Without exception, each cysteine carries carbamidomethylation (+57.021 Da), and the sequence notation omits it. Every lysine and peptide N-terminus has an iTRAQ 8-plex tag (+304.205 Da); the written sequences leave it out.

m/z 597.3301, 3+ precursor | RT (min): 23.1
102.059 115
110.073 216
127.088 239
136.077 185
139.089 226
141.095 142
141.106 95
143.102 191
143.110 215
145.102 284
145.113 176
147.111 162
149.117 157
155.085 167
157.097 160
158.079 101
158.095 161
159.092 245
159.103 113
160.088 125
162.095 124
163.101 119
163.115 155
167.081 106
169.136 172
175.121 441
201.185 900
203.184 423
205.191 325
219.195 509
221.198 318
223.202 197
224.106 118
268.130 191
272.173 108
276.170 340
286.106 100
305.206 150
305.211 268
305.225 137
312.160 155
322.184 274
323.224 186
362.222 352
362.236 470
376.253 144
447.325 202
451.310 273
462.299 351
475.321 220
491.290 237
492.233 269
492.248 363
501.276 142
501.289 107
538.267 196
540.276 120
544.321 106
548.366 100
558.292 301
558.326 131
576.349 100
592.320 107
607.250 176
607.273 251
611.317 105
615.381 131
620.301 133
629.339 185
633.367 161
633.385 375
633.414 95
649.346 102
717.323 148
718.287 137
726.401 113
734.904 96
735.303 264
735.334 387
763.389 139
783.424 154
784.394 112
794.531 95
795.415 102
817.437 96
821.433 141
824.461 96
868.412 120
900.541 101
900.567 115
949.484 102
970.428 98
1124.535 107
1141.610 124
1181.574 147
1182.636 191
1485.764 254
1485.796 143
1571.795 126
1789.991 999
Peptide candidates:
- GKESLESEFR 0.90
Molecular formula: C64[13C]14H128N20[15N]2O25
Calculated mass: 1788.9831 Da
Backbone bonds with an ion: 6 of 9
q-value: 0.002
Residues the ladder does not order: S4-E6, S7-E8
Fragment matches: 175.121: y_1, 322.184: y_2, 538.267: y_4, 362.236: b_1, 794.531: b_2, 462.299: b_3++, 734.904: b_8++, 158.095: y_1-NH3, 726.401: b_8-NH3++, 1789.991: prec

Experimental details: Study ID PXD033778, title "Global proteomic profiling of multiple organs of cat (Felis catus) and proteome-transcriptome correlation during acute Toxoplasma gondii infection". The sample was obtained from Felis catus. Sample details: time: 7 days post-infection. The sample was digested using trypsin. The instrument was TripleTOF 5600.